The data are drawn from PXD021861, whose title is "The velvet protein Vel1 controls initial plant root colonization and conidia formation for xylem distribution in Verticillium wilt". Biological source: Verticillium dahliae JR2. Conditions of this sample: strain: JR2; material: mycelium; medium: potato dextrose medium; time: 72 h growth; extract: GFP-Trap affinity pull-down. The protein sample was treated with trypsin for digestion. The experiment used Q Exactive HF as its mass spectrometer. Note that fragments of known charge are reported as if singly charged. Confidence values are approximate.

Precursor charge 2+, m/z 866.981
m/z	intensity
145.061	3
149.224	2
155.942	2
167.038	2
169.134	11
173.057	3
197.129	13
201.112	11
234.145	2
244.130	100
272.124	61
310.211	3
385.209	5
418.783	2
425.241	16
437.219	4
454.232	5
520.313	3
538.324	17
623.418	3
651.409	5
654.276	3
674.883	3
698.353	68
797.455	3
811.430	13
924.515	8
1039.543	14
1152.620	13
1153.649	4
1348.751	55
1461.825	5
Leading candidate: [Carbamidomethyl]-DVIPVIDLLPFGYSK - leaning; D[Carbamidomethyl]VIPVIDLLPFGYSK - doubtful
Localization is not certain.
From protein: Large ribosomal subunit protein uL15 (BJF96_g8253, A0A2J8FAG5); Residues: 97-111; Taxon: Verticillium dahliae; Observed mass: 1731.947 Da
Peak identities (top candidate): 145.061 [a1], 169.134 [internal PV-CO], 173.057 [b1], 197.129 [internal PV], 234.145 [y2], 244.130 [a2], 272.124 [b2], 310.211 [internal VIP], 385.209 [b3], 425.241 [internal PVID], 454.232 [y4], 538.324 [internal PVIDL], 651.409 [internal PVIDLL], 674.883 [y12²⁺], 698.353 [y6], 811.430 [y7], 924.515 [y8], 1039.543 [y9], 1152.620 [y10], 1348.751 [y12], 1461.825 [y13]